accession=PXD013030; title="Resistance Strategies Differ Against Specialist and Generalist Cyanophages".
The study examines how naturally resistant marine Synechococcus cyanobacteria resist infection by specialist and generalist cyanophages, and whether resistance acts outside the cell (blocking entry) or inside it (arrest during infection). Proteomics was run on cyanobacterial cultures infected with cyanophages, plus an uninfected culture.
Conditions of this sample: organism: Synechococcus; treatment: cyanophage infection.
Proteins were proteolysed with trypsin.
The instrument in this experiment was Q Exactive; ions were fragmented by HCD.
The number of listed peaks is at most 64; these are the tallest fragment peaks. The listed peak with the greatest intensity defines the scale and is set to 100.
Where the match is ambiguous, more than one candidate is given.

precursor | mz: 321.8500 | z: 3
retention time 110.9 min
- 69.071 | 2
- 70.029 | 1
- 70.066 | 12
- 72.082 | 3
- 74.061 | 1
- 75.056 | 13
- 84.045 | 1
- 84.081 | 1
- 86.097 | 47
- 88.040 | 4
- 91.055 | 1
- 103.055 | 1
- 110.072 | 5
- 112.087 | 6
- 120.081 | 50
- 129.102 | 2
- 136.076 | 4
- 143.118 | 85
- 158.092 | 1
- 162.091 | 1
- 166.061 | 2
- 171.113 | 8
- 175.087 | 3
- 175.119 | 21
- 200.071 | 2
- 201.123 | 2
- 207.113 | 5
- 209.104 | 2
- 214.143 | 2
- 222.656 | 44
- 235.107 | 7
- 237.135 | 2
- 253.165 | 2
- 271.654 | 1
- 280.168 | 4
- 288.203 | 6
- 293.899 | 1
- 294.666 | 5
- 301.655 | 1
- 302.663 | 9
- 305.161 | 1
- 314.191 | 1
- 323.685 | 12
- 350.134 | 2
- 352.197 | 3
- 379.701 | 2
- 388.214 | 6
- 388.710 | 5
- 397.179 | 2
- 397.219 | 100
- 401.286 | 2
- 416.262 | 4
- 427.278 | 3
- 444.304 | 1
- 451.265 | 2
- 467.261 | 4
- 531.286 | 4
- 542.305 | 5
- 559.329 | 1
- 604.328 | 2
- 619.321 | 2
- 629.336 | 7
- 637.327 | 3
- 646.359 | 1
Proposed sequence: GIFSDLRR
Confidence in the match: very strong, 99%
Modified residues: none | Calculated mass: 962.5298 Da | Share of listed intensity explained: 79% | Backbone bonds with an ion: 5 of 7 | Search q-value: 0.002
Explained peaks:
  86.10 imm(L/I)
  88.04 imm(D)
  112.09 imm(R-NH3)
  120.08 imm(F)
  143.12 a2
  158.09 y1-NH3
  171.11 b2
  175.12 y1
  207.11 int FS-CO
  214.14 y3-NH3(2+)
  222.66 y3(2+)
  235.11 int FS
  271.65 y4-NH3(2+)
  280.17 y4(2+)
  314.19 y2-NH3
  323.69 y5(2+)
  350.13 int FSD
  388.21 y6-H2O(2+)
  388.71 y6-NH3(2+)
  397.22 y6(2+)
  427.28 y3-NH3
  444.30 y3
  542.31 y4-NH3
  559.33 y4
  629.34 y5-NH3
  646.36 y5